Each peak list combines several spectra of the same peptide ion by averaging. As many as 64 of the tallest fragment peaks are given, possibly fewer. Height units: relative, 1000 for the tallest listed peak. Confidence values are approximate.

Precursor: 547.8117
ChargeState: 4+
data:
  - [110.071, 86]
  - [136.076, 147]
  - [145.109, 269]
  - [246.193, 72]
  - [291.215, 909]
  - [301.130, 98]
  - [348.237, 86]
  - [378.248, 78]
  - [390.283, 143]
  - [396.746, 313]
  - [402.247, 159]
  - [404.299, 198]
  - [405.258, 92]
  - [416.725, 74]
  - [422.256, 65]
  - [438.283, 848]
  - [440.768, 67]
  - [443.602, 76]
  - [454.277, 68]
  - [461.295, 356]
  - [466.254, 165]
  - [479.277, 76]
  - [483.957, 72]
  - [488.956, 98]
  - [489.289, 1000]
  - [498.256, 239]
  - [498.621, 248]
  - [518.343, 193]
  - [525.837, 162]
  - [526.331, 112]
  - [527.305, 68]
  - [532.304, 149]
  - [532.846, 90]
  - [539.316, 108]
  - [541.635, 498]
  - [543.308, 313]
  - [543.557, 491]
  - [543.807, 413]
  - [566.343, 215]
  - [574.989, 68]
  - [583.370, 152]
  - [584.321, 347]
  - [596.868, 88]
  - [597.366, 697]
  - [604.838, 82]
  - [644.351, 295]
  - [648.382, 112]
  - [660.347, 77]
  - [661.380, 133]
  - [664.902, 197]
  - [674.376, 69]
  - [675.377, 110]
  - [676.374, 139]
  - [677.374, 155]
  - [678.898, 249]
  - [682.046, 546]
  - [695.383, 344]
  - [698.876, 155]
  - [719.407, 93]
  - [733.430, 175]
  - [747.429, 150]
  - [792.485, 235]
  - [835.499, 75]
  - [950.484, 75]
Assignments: 291.215 = y1 +K(+144.10), 438.283 = y2 +F, 566.343 = y3 +Q, 695.383 = y4 +E, 416.725 = y5++ +H, 498.256 = y6++ +Y, 698.876 = y8++ +K(+144.10)E, 466.254 = y8+++, 644.351 = y11+++ +FK(+144.10)D, 405.258 = b2 +(+144.10)-LF, 792.485 = b4 +K(+144.10)D, 396.746 = b4++, 532.846 = b5++ +K(+144.10), 597.366 = b6++ +E, 678.898 = b7++ +Y, 747.429 = b8++ +H, 498.621 = b8+++, 541.635 = b9+++ +E, 584.321 = b10+++ +Q, 677.374 = y4-H2O, 543.308 = parent-H2O++++, 543.557 = parent-NH3++++, 301.130 = int. YH, 402.247 = int. K(+144.10)E, 110.071 = imm(H), 136.076 = imm(Y), 145.109 = cleaved tag, 543.807 = parent-NH3++++ 13C
Best match: (+144.10)-LFK(+144.10)DK(+144.10)EYHEQFK(+144.10)
ID confidence: high, 99%
Chemical formula: C92[13C]12H158N22[15N]4O25
Order not fixed by the main ion series: K3-D4

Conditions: The sample was prepared from Plasmodium falciparum. Fragmentation technique: HCD.